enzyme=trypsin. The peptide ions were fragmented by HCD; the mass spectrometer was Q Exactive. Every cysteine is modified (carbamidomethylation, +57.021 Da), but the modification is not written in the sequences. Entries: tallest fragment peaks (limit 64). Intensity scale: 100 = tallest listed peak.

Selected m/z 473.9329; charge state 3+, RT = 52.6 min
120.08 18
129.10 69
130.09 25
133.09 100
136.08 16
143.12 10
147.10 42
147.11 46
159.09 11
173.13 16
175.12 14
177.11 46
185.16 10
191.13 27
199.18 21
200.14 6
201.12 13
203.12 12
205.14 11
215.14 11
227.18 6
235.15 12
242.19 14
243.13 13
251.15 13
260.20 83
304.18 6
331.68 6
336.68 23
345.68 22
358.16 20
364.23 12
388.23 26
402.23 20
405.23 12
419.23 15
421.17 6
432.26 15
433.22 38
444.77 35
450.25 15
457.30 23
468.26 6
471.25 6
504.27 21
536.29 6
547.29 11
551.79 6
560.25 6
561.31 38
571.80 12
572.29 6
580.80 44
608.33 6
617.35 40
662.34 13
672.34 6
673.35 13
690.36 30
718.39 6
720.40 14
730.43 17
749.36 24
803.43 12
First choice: RFEKELLEDLK
Confidence: 99%
PTMs: none; Calculated monoisotopic mass: 1418.7769 Da; Mass error: -0.0 ppm; Explained intensity: 53%; Bond coverage: 8 of 10; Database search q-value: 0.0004; Precursor neutral mass: 1418.777 Da; Order not shown by the fragments: R1-F2, E8-D9
Ion assignments:
y1 147.11
y2 260.20
y4 504.27
y5 617.35
y6 730.43
b2 304.18
b3 433.22
b4 561.31
b5 690.36
b5²⁺ 345.68
b6 803.43
b6²⁺ 402.23
b9²⁺ 580.80
y1-H2O 129.10
y1-NH3 130.09
y2-H2O 242.19
b5-H2O²⁺ 336.68
b7-NH3²⁺ 450.25
b9-H2O²⁺ 571.80
b9-NH3²⁺ 572.29
a3 405.23
parent-NH3³⁺ 468.26
int(LL-CO) 199.18
int(EL-CO) 215.14
int(LL) 227.18
int(EL) 243.13
int(LED) 358.16
int(LLED) 471.25
imm(F) 120.08